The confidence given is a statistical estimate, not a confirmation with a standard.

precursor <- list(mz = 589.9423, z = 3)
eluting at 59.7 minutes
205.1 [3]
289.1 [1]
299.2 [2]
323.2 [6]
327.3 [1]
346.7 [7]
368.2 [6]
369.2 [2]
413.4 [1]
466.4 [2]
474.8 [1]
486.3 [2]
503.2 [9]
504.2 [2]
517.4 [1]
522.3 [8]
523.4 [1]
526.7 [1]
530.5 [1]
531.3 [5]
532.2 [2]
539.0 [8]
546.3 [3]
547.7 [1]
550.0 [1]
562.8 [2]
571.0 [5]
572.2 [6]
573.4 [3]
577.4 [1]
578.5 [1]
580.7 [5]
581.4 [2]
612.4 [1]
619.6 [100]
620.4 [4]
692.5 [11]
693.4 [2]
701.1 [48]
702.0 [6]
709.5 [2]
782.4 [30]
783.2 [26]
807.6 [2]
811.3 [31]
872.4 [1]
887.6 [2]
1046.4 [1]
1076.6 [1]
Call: FGYYPPHVDPEYAGR
Probability: 0.99
Not ruled out: nothing close
Chemical formula: C84H110N20O23 | Monoisotopic mass: 1766.8053 Da | Mass error: -0.1 ppm | Bond coverage: 7 of 14 | Neutral mass: 1766.805 Da
What each peak is:
mz,ion
466.4,y4
692.5,y6
346.7,y6^2
571.0,y10^2
619.6,y11^2
701.1,y12^2
782.4,y13^2
811.3,y14^2
205.1,b2
368.2,b3
531.3,b4
539.0,b9^2
503.2,a4
369.2,b3 isotope
532.2,b4 isotope
693.4,y6 isotope

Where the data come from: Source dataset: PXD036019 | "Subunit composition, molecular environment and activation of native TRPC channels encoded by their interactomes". Species in the dataset: Mus musculus and Rattus norvegicus. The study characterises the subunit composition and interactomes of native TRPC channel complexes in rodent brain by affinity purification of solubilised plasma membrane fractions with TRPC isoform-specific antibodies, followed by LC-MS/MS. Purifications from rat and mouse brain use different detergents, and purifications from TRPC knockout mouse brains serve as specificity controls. Protein cleavage by trypsin. Fragments were measured at unit resolution, so match them within 0.5 m/z.